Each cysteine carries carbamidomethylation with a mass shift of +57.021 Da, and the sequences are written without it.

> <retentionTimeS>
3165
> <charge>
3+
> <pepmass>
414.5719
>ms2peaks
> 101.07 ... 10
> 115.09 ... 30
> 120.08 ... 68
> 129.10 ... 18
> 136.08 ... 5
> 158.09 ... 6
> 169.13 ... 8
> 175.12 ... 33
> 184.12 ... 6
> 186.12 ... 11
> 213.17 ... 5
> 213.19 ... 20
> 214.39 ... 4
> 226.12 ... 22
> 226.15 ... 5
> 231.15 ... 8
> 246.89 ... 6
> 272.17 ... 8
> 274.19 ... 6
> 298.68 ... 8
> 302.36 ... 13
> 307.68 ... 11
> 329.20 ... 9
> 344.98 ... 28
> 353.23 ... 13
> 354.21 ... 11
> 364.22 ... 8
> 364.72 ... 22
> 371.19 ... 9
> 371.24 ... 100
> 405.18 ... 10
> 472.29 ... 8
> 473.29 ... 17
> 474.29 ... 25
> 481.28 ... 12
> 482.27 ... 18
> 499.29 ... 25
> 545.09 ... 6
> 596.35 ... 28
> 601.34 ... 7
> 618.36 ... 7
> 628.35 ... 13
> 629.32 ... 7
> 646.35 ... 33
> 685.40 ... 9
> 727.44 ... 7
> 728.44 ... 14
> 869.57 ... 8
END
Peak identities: 101.07 (imm(Q)) | 120.08 (imm(F)) | 158.09 (y1-NH3+) | 175.12 (y1+) | 186.12 (y3++) | 226.12 (int PQ) | 274.19 (y2+) | 298.68 (y5++) | 354.21 (y3-NH3+) | 371.24 (y3+) | 405.18 (int QEF) | 481.28 (b4-H2O+) | 482.27 (y4-NH3+) | 499.29 (b4+) | 596.35 (y5+) | 618.36 (a5+) | 628.35 (b5-H2O+) | 629.32 (b5-NH3+) | 646.35 (b5+)
Possible identities:
  KLQEFPQPVR	0.99
Modified residues: none | Chemical formula: C57H92N16O15 | Calculated mass: 1240.6928 Da | Precursor error: +0.9 ppm | Intensity explained: 56% | Backbone bonds with an ion: 5 of 9 | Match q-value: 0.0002 | Species: Saccharomyces cerevisiae | Order not fixed by the main ion series: K1-E4, P6-Q7

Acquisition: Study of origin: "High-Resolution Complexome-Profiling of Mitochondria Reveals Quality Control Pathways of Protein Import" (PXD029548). Sample source (organism): Saccharomyces cerevisiae. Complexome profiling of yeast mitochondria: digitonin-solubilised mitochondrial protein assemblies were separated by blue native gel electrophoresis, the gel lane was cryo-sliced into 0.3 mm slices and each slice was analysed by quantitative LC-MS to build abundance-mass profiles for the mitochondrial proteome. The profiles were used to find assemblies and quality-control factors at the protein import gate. The sample: material: isolated mitochondria; extract: digitonin-solubilised protein complexes, blue native gel slice; fraction: gel slice 113. enzyme=trypsin. Spectra were acquired on Orbitrap Exploris 480.